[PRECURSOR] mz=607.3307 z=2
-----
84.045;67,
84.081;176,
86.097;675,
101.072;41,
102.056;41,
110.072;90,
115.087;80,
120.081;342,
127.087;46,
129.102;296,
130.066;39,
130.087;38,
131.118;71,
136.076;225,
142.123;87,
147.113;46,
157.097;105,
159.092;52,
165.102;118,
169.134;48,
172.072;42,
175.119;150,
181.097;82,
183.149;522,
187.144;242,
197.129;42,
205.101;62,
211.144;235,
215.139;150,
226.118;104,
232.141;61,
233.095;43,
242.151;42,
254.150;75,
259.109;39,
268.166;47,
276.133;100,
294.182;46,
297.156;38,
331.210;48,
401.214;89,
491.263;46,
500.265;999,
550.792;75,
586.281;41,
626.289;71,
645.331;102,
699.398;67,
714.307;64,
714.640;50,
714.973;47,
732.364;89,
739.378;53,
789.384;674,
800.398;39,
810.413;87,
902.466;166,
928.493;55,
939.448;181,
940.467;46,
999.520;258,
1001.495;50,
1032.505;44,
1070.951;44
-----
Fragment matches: 175.119 is y1 +R; 232.141 is y2 +G; 331.210 is y3 +V; 645.331 is y6 +GQE; 732.364 is y7 +S; 789.384 is y8 +G; 902.466 is y9 +L; 999.520 is y10 +P; 500.265 is y10(2+); 550.792 is y11(2+) +T; 215.139 is b2 +IT; 491.263 is y10-H2O(2+); 197.129 is b2-H2O; 294.182 is b3-H2O; 187.144 is a2; 129.102 is int VG-CO; 157.097 is int VG; 183.149 is int PL-CO; 211.144 is int PL; 268.166 is int PLG; 84.045 is Imm-E-H2O; 86.097 is Imm-L/I; 101.072 is Imm-Q; 102.056 is Imm-E
ID: ITPLGSGQEVGR
Reliability: 0.99
Not ruled out: none close
Mods: none
Calculated mass: 1212.6463 Da
Mass error: +0.5 ppm
Intensity explained: 62%
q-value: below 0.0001
Neutral mass: 1212.647 Da
Order not shown by the fragments: G7-E9

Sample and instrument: Organism of origin: Nematostella vectensis. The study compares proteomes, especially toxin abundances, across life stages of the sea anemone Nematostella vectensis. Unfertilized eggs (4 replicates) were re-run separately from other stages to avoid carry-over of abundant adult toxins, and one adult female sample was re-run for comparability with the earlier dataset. Digest: trypsin. Spectra were acquired by HCD fragmentation; the instrument was Q Exactive.